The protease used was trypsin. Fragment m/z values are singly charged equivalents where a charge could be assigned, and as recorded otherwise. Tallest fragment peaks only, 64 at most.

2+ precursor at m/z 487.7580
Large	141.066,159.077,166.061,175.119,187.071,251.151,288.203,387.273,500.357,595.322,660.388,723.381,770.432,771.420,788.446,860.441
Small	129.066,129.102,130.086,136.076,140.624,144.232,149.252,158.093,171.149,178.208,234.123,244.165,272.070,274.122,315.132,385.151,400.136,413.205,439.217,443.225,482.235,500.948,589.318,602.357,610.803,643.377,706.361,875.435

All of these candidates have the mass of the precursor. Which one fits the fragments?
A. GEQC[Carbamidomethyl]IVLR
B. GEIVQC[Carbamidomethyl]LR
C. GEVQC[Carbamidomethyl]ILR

Select A (GEQC[Carbamidomethyl]IVLR). Number of matched b and y ions: 8 for A, 4 for B and 4 for C.

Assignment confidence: 0.99
Annotation: y5 = 660.388, y6 = 788.446, y3 = 387.273, y4 = 500.357, a2 = 159.077, y1 = 175.119, y2 = 288.203, y6-NH3 = 771.420, b2 = 187.071, b3 = 315.132, internal-C[Carbamidomethyl]I = 274.122, y1-NH3 = 158.093